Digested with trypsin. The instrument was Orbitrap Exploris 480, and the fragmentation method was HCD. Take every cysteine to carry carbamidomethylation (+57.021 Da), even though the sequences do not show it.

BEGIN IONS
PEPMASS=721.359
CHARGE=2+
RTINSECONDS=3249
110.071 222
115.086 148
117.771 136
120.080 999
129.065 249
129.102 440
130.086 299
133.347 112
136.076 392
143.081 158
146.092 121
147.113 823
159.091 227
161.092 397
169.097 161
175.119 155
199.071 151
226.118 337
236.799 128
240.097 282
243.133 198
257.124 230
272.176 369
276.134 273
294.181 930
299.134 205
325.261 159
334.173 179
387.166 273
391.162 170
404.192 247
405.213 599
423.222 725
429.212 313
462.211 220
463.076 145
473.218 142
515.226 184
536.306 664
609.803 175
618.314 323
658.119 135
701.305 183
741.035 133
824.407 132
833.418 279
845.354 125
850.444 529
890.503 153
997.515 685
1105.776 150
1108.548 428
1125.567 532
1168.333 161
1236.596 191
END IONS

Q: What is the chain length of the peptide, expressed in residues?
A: A total of 11 residues.

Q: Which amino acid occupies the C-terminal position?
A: K, that is, lysine.

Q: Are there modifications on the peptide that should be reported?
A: None to report.

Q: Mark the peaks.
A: 147.11 y1 +K; 294.18 y2 +F; 423.22 y3 +E; 536.31 y4 +I; 850.44 y6 +QW; 997.52 y7 +F; 1125.57 y8 +Q; 129.10 y1-H2O; 130.09 y1-NH3; 405.21 y3-H2O; 833.42 y6-NH3; 1108.55 y8-NH3; 1236.60 y9-NH3; 618.31 y9-H2O(2+); 299.13 b3-H2O; 161.09 a2; 243.13 IE internal; 257.12 QQ internal; 276.13 QF internal; 404.19 QQF internal; 429.21 WIE internal; 462.21 FQW internal; 120.08 Imm-F; 159.09 Imm-W

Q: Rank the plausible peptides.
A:
* TSQQFQWIEFK | very strong, 99%

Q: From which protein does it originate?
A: Cruciferin CRU4 (CRU4, P33522, Brassica napus), residues 391 to 401; it is shared, with other genes numbering 5.